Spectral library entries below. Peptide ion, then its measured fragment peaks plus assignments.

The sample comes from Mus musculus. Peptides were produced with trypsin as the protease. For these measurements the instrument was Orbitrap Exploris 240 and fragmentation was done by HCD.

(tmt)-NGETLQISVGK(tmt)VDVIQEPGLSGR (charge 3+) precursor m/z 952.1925
175.116 11 y1+
228.100 8
230.166 42 intact tag
344.208 11 b1+
502.274 10 a3+
526.291 8
530.269 22 b3+
569.294 14 y6-NH3+
586.321 100 y6+
631.315 31 b4+
715.361 11 y7+
744.396 28 b5+
779.459 10
793.455 26 b11++
842.466 18 y14++
842.981 17 b12++
843.417 17 y8+
872.452 52 b6+
891.998 14 y15++
900.501 63 b13++
935.517 15 y16++
946.183 8 prec-H2O+++
946.515 17 prec-NH3+++
950.035 19 b14++
956.498 20 y9+
985.536 18 b7+
992.057 8 y17++
1006.577 17 b15++
1055.565 58 y10+
1056.092 8 y18++
1070.606 8 b16++
1072.565 15 b8+
1135.122 16 b17++
1170.591 24 y11+
1171.629 9 b9+
1269.655 17 y12+
1348.719 18
1349.219 34
1683.935 11 y14+
1870.014 11 y16+
Estimated probability: 99%